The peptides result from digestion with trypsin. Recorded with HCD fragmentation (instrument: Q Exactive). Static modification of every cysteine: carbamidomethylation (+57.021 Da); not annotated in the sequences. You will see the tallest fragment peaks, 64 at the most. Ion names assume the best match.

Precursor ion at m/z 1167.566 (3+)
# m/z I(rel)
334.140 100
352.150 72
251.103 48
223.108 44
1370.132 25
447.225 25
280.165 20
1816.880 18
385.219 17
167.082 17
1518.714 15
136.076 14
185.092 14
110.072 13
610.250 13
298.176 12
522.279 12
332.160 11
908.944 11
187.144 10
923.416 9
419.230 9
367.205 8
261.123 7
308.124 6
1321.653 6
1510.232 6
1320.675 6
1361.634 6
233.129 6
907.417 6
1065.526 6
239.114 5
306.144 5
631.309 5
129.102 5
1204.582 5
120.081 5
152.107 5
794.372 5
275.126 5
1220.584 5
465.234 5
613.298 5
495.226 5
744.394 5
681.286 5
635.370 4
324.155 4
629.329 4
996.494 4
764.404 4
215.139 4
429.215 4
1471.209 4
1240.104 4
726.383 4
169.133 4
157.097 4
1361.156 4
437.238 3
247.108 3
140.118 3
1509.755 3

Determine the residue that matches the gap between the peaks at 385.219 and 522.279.
The peaks are 137.060 apart, matching histidine (H) with residue mass 137.059.

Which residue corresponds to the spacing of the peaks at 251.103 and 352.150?
The two peaks differ by 101.047; this matches threonine (T), residue mass 101.048.

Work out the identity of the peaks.
ion	m/z
Imm-H	110.07
Imm-F	120.08
y1-H2O	129.10
Imm-Y	136.08
int PS-CO	157.10
int PS-H2O	167.08
int PS	185.09
int TL-CO	187.14
int TL	215.14
a2	223.11
int PY-CO	233.13
int HT	239.11
b2	251.10
int PY	261.12
int HH	275.13
int LPS-H2O	280.17
int LPS	298.18
a3	324.16
int PYA	332.16
b3-H2O	334.14
b3	352.15
y3-H2O	367.21
y3	385.22
a4	437.24
b4-H2O	447.23
b4	465.23
int PYAY	495.23
y4	522.28
int PYAYD	610.25
int PSLPYA	629.33
b6-H2O	631.31
int PYAYDA	681.29
b7-H2O	744.39
y6	764.40
y14(2+)	908.94
y8	996.49
y17(2+)	1065.53
y19(2+)	1204.58
y10	1320.68
y22-NH3(2+)	1361.63
y25-NH3(2+)	1510.23
y14	1816.88

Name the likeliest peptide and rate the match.
#1 SYTLPSLPYAYDALEPHFDK(+68.03)QTMEIHHTK 99%

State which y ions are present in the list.
y3, y4, y6, y8, y10, y14, y17 and y19.

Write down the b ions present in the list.
b2, b3 and b4.